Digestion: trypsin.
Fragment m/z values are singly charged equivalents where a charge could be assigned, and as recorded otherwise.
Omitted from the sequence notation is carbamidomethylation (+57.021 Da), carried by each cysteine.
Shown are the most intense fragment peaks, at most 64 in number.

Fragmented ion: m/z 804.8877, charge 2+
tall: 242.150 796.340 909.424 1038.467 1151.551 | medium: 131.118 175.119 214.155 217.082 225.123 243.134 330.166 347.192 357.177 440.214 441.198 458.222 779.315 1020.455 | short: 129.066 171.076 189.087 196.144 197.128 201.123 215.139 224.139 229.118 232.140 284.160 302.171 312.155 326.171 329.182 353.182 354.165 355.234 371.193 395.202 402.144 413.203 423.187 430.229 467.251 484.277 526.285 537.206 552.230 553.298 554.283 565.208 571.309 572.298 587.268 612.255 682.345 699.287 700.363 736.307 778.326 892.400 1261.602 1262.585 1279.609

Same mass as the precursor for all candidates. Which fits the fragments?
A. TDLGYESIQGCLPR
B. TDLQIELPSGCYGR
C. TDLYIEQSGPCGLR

TDLQIELPSGCYGR, option B. Matching b and y ions: 4 for A, 14 for B and 4 for C.

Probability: 0.99
Peak annotations:
  796.340 y7
  1038.467 y9
  909.424 y8
  1151.551 y10
  242.150 int. LQ
  217.082 b2
  330.166 b3
  458.222 b4
  779.315 y7-NH3
  1020.455 y9-H2O
  441.198 b4-NH3
  357.177 int. DLQ
  214.155 int. LQ-CO
  440.214 b4-H2O
  243.134 int. IE
  175.119 y1
  225.123 int. IE-H2O
  1279.609 y11
  189.087 a2
  571.309 b5
  312.155 b3-H2O
  371.193 int. QIE
  612.255 y5
  699.287 y6
  1262.585 y11-NH3
  229.118 int. DL
  201.123 int. DL-CO
  232.140 y2
  402.144 int. PSGC
  1261.602 y11-H2O
  395.202 y3
  554.283 b5-NH3
  302.171 a3
  353.182 int. QIE-H2O
  215.139 int. IE-CO
  355.234 int. LQI
  778.326 y7-H2O
  484.277 int. LQIE
  892.400 y8-NH3
  682.345 b6-H2O
  430.229 a4
  553.298 b5-H2O
  565.208 int. PSGCY